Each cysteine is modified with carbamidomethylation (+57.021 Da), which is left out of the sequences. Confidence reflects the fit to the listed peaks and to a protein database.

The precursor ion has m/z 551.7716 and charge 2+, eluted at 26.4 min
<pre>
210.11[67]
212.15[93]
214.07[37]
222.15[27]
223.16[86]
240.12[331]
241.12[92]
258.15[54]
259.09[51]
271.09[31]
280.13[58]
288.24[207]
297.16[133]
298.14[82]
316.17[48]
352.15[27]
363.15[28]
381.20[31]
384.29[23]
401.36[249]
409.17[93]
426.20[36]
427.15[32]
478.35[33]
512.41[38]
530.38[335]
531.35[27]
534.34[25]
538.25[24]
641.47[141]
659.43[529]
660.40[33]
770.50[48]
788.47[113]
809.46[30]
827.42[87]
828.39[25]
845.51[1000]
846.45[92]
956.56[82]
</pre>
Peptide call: EQGEEELLR
Conf.: 99%
Modifications: none | Error: -1.4 ppm | Cleavages seen: 6 of 8 | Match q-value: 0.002 | Protein: Protein FAM117A (FAM117A, Q9C073) | Residues whose order the peaks leave open: E1-Q2, L8-R9
Fragment annotation: 288.24 y2; 401.36 y3; 530.38 y4; 659.43 y5; 788.47 y6; 845.51 y7; 258.15 b2; 384.29 y3-NH3; 512.41 y4-H2O; 641.47 y5-H2O; 770.50 y6-H2O; 827.42 y7-H2O; 956.56 y8-NH3; 240.12 b2-H2O; 297.16 b3-H2O; 426.20 b4-H2O; 531.35 y4 isotope; 660.40 y5 isotope; 846.45 y7 isotope

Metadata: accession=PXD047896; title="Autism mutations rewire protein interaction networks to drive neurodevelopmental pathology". Species of origin: Homo sapiens. Sample conditions: method: Orbitrap Fusion Lumos, label-free. Protein cleavage by trypsin. For these spectra the fragmentation method was HCD. Fragment masses are of low resolution, good to about 0.5 m/z.